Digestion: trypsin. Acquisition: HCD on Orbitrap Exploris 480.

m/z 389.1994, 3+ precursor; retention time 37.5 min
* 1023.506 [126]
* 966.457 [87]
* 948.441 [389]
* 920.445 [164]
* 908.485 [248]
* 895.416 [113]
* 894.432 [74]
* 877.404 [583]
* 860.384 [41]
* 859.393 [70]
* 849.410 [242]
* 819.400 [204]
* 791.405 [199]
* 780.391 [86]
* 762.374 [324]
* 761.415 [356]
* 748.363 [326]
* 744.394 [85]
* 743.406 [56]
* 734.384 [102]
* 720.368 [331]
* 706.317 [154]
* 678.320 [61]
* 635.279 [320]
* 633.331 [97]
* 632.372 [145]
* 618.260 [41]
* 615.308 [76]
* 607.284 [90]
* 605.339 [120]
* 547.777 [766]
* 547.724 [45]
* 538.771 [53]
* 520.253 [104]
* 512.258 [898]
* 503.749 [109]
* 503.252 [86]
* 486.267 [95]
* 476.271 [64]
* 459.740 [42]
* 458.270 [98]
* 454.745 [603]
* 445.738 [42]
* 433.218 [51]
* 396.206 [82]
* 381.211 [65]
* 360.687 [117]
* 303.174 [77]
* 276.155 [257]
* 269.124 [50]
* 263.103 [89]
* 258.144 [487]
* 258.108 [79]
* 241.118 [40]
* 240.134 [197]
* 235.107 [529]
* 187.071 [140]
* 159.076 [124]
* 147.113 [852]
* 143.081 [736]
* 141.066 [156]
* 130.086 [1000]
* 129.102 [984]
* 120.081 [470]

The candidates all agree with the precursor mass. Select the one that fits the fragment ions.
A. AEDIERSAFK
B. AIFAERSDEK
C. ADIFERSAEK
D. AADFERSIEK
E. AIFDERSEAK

D, which is AADFERSIEK.

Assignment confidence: confident, 99%
Peak annotations:
y1-NH3 130.086
y1-H2O 129.102
y8^2 512.258
y1 147.113
y9^2 547.777
b2 143.081
y7^2 454.745
int(DF-CO) 235.107
y2-H2O 258.144
imm. F 120.081
y6 761.415
y2 276.155
y7 908.485
y5 632.372
int(AD) 187.071
y8 1023.506
int(AD-CO) 159.076
y8-NH3^2 503.749
int(FERS) 520.253
int(ERSI) 486.267
int(DF) 263.103
y8-H2O^2 503.252
y6-NH3 744.394
b3 258.108
y6^2 381.211
y4 476.271
y6-H2O 743.406
y9-H2O^2 538.771
int(FER) 433.218
y7-H2O^2 445.738